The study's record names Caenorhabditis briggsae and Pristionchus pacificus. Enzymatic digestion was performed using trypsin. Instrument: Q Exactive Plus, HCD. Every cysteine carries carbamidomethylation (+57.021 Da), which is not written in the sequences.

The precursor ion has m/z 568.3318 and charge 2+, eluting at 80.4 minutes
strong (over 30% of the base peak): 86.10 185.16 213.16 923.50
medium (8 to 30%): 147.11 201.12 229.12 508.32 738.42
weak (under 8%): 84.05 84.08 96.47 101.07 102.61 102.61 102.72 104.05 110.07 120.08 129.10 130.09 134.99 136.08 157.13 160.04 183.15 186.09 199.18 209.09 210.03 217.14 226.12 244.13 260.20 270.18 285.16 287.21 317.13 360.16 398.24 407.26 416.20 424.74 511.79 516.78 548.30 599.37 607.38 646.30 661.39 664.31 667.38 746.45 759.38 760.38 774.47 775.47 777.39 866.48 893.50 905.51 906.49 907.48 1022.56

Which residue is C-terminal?
Lysine [K].

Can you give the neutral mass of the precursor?
1134.649 Da, where the mass equals 2 times (m/z − 1.00728).

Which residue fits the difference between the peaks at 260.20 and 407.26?
The peaks are 147.06 apart, matching phenylalanine (F) with residue mass 147.07.

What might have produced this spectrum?
LVGQMVTFIK - 0.99

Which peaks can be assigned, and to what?
84.05 immonium Q-NH3
84.08 immonium K-NH3
86.10 immonium L/I
101.07 immonium Q
104.05 immonium M
120.08 immonium F
129.10 y1-H2O+
130.09 y1-NH3+
147.11 y1+
185.16 a2+
186.09 int. GQ
201.12 int. VT
213.16 b2+
260.20 y2+
270.18 b3+
285.16 int. VGQ
317.13 int. GQM
398.24 b4+
407.26 y3+
416.20 int. VGQM
424.74 y7-H2O++
508.32 y4+
511.79 y9++
607.38 y5+
738.42 y6+
866.48 y7+
923.50 y8+
1022.56 y9+

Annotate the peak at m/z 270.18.
m/z: 270.18 | Ion: b3+ | Description: the first 3 residues (LVG), charge 1+